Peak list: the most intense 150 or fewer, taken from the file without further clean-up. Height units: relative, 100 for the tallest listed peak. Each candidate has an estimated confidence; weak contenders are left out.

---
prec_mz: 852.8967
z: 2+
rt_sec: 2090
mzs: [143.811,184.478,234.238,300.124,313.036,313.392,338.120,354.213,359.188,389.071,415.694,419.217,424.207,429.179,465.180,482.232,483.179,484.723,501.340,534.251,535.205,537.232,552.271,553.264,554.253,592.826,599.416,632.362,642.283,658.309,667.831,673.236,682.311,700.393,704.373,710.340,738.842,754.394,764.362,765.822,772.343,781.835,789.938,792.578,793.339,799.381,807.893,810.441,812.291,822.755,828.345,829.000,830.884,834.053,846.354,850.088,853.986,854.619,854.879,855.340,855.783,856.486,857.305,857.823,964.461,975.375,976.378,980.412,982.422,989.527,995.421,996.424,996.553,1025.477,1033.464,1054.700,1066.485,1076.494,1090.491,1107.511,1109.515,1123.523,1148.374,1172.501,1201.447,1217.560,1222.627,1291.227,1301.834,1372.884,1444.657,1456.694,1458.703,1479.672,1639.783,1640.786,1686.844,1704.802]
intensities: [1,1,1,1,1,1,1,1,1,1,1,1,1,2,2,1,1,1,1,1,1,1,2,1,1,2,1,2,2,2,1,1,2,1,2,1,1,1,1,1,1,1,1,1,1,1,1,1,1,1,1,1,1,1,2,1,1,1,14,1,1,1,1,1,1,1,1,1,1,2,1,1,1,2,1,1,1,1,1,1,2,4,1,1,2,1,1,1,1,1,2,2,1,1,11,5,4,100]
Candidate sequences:
* M(ox)TSFVKDAQEQYNK [fairly high, 90%]
Modified residues: oxidation on M1 | Calculated monoisotopic mass: 1703.7825 Da | Error: -2.1 ppm | Share of listed intensity explained: 8% | Bond coverage: 7 of 13 | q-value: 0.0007 | Protein match: Protein diaphanous homolog 1 (DIAPH1, O60610) | Protein positions: 1090-1103 | Measured neutral mass: 1703.779 Da | Stretches of unproven order: M1-T2, S3-F4, D7-E10, N13-K14
Fragment assignments: 424.207 [y3], 465.180 [b4-H2O], 483.179 [b4], 552.271 [y4], 553.264 [y9-H2O 2+], 710.340 [b6], 995.421 [y8], 996.424 [y8 isotope], 1123.523 [y9], 1222.627 [y10], 1444.657 [b12], 1456.694 [y12]

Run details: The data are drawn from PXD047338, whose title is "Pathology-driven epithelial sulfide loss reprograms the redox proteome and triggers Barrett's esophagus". The biological material was derived from Homo sapiens. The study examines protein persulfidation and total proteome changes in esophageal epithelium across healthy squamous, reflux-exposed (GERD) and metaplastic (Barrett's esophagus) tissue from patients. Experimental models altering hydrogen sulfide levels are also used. Sample conditions: material: esophageal biopsy. The digest was prepared with trypsin. The experiment used timsTOF Pro 2 as its mass spectrometer.